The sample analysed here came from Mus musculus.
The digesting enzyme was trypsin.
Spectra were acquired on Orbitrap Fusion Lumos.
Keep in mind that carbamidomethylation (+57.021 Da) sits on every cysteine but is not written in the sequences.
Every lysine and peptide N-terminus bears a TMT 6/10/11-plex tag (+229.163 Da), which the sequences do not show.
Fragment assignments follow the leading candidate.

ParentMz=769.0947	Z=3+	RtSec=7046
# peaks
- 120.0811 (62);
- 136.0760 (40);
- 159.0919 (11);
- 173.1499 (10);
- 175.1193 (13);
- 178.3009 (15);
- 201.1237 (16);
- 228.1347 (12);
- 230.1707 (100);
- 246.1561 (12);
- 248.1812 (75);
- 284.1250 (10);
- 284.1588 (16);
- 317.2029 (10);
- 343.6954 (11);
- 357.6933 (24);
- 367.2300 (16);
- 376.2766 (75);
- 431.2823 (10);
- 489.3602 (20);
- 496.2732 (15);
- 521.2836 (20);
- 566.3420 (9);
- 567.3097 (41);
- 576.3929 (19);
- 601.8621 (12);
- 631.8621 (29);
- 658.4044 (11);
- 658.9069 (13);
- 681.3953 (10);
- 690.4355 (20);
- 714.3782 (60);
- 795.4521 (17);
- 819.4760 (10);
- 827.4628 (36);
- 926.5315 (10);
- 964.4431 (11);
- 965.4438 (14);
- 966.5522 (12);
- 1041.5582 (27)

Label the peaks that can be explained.
376.2766 (y1+ +K), 489.3602 (y2+ +I), 576.3929 (y3+ +S), 690.4355 (y4+ +N), 819.4760 (y5+ +E), 966.5522 (y6+ +F), 367.2300 (b1+ +H), 496.2732 (b2+ +E), 567.3097 (b3+ +A), 284.1588 (b3++), 714.3782 (b4+ +F), 357.6933 (b4++), 827.4628 (b5+ +L), 926.5315 (b6+ +V), 1041.5582 (b7+ +D), 521.2836 (b7++), 201.1237 (int. SI), 228.1347 (int. LN), 120.0811 (immonium F), 230.1707 (tag ion)

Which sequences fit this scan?
HEAFLVDLNAFENSIK (prob. 99%)